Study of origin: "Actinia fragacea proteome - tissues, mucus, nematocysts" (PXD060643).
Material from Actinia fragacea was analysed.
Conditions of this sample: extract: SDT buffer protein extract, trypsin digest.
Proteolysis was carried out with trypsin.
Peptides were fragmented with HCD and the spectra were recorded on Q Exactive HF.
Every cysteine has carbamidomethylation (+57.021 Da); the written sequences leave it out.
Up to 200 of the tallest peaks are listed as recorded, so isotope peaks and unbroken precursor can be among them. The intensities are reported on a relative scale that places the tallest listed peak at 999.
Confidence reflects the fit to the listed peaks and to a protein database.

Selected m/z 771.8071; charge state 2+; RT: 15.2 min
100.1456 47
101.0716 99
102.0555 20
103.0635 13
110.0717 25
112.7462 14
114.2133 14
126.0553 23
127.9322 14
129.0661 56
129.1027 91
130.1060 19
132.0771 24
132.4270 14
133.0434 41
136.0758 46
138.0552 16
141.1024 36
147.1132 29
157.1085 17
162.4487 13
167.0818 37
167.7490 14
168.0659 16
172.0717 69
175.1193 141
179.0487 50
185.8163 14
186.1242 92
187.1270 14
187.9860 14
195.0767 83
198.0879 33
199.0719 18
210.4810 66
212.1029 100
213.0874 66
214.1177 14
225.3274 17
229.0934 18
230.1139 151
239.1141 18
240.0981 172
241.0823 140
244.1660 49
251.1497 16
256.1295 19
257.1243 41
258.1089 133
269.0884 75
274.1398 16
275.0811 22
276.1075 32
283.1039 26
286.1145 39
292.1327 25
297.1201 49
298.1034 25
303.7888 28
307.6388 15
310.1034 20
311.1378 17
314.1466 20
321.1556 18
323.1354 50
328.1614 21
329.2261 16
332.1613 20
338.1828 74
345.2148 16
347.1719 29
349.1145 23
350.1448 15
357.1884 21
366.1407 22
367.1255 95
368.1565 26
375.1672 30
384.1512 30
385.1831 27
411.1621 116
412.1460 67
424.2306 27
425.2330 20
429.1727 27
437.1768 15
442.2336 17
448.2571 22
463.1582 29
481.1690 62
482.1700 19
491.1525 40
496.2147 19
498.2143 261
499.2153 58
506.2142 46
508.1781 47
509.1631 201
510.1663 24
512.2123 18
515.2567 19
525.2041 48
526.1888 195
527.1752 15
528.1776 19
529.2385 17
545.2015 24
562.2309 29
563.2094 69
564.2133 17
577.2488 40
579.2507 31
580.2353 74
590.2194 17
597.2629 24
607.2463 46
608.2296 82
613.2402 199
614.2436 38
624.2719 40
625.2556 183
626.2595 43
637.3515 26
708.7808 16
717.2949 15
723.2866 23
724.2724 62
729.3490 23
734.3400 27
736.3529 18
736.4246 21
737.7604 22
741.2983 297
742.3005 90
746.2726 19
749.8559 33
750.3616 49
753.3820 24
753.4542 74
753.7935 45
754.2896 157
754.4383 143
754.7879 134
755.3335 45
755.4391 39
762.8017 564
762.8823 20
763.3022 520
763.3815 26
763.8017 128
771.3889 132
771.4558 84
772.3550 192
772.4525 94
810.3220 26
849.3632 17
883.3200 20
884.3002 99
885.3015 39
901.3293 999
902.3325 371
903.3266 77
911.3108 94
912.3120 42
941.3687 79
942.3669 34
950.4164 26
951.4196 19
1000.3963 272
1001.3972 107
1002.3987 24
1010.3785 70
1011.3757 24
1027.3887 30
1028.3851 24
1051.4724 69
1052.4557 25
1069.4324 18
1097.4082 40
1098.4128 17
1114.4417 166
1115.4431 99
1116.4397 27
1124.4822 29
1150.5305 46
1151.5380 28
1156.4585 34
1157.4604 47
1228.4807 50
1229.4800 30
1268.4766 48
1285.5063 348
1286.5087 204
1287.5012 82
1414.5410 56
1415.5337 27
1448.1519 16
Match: QEGNNVCQDCYR, almost certain, 99%
Modifications: only the fixed ones
Chemical formula: C59H91N21O24S2
Theoretical neutral mass: 1541.5987 Da
Error: +0.6 ppm
Bond coverage: 11 of 11
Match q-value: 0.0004
Source protein: Testin-like (LOC116301241, A0A6P8IHD7)
Location: 481-492
Peaks accounted for:
101.0716,a1
102.0555,imm(E)
133.0434,imm(C(cam))
136.0758,imm(Y)
157.1085,y1-H2O
172.0717,internal-GN
175.1193,y1
186.1242,internal-NV-CO
187.1270,internal-NV-CO iso1
214.1177,internal-NV
229.0934,internal-NN
230.1139,a2
240.0981,b2-H2O
241.0823,b2-NH3
258.1089,b2
286.1145,internal-GNN
297.1201,b3-H2O
298.1034,b3-NH3
321.1556,y2-NH3
328.1614,internal-NNV
338.1828,y2
385.1831,internal-GNNV
411.1621,b4-H2O
412.1460,b4-NH3
429.1727,b4
498.2143,y3
499.2153,y3 iso1
525.2041,b5-H2O
526.1888,b5-NH3
613.2402,y4
614.2436,y4 iso1
624.2719,b6-H2O
625.2556,b6-NH3
626.2595,b6-NH3 iso1
723.2866,y5-H2O
724.2724,y5-NH3
741.2983,y5
742.3005,y5 iso1
762.8017,precursor-H2O++
763.3022,precursor-H2O++ iso1
763.8017,precursor-H2O++ iso2
883.3200,y6-H2O
884.3002,y6-NH3
885.3015,y6-NH3 iso1
901.3293,y6
902.3325,y6 iso1
1000.3963,y7
1001.3972,y7 iso1
1002.3987,y7 iso2
1027.3887,b9-H2O
1028.3851,b9-H2O iso1
1097.4082,y8-NH3
1098.4128,y8-NH3 iso1
1114.4417,y8
1115.4431,y8 iso1
1116.4397,y8 iso2
1228.4807,y9
1229.4800,y9 iso1
1268.4766,y10-NH3
1285.5063,y10
1286.5087,y10 iso1
1287.5012,y10 iso2
1414.5410,y11
1415.5337,y11 iso1